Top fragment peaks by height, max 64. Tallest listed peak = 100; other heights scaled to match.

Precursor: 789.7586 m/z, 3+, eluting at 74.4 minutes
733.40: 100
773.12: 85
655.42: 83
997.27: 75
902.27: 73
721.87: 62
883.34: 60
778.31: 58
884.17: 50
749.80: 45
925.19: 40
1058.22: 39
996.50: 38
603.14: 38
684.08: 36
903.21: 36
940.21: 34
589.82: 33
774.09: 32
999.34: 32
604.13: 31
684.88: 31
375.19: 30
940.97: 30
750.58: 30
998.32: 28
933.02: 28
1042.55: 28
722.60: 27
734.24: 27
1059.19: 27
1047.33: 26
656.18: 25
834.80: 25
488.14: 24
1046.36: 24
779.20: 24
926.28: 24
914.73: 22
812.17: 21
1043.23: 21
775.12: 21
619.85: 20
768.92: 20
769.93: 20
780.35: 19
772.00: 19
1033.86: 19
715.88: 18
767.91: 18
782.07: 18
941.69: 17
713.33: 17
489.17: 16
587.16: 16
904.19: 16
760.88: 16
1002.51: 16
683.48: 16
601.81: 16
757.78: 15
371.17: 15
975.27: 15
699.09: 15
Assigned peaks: {"b4": 371.17, "y3": 375.19, "y4": 488.14, "y5": 587.16, "b12^2": 619.85, "b13^2": 655.42, "b14^2": 684.08, "b7": 699.09, "y14^2": 721.87, "b15^2": 733.40, "y7": 773.12, "y7+i": 774.09, "y15^2": 778.31, "b8": 812.17, "y16^2": 834.80, "y8": 902.27, "y8+i": 903.21, "y17^2": 914.73, "b9": 925.19, "b9+i": 926.28, "b19^2": 940.21, "b20^2": 997.27, "y19^2": 999.34, "y20^2": 1042.55, "b21^2": 1046.36, "y10": 1058.22, "y10+i": 1059.19}
Top candidate: ALVSPAC(cam)LIAQNAGVEGEVIVEK [0.99]
Modified residues: carbamidomethylation on C7; Calculated monoisotopic mass: 2366.2515 Da; Error: +1.0 ppm; Explained intensity: 54%; Bond coverage: 15 of 22; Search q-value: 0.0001; Stretches of unproven order: A1-V3, P5-A6, A10-N12, G17-E18, E22-K23

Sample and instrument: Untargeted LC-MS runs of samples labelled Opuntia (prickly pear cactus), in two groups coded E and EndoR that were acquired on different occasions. The sample was digested using trypsin. Frag. method: CID. Fragments were measured at unit resolution, so match them within 0.5 m/z.